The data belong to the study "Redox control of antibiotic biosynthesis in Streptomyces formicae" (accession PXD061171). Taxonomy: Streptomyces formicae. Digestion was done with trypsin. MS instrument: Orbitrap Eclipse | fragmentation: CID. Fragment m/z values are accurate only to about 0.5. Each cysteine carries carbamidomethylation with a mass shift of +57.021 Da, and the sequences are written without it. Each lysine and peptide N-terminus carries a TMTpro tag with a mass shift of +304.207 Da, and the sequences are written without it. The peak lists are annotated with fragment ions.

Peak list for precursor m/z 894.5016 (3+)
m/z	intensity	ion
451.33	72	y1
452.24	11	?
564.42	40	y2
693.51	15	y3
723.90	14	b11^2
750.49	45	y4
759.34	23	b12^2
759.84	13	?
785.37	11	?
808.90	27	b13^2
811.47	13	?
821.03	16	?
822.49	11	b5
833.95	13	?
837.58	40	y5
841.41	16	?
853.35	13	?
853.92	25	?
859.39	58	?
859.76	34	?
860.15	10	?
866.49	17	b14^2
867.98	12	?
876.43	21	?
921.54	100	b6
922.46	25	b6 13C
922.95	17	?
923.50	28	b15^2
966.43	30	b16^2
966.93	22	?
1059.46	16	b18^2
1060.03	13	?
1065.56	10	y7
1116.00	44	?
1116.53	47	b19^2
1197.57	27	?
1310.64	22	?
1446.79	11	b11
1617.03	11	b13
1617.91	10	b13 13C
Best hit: FGAELVPDDVVAVDLSGEIK, secure, 99%
Formula: C109[13C]14H199N23[15N]4O38
Theoretical neutral mass: 2680.4820 Da
Precursor mass error: +0.3 ppm
Matched intensity: 59%
Cleavages seen: 11 of 19
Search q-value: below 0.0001
Neutral mass: 2680.483 Da
Order not fixed by the main ion series: F1-L5, P7-V11